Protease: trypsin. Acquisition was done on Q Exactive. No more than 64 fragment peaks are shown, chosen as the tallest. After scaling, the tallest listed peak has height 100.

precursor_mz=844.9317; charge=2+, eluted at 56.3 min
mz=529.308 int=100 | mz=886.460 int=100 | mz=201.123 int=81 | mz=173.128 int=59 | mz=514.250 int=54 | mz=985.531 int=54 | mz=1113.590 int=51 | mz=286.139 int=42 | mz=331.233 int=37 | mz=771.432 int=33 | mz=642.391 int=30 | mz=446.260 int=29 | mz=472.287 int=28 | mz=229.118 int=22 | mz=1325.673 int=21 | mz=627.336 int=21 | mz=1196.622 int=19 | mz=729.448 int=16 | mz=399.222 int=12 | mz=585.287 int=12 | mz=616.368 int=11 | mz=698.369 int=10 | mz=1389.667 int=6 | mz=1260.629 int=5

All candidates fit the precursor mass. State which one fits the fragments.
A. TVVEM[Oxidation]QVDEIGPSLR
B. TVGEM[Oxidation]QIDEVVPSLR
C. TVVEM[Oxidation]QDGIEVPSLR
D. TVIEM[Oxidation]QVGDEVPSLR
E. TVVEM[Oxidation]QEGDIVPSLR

Answer: A (TVVEM[Oxidation]QVDEIGPSLR).

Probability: 0.99
What each peak is:
472.287: y4
529.308: y5
642.391: y6
771.432: y7
886.460: y8
985.531: y9
1113.590: y10
1260.629: y11
1389.667: y12
201.123: b2
1196.622: y11-CH4SO
1325.673: y12-CH4SO
173.128: a2
229.118: internal VE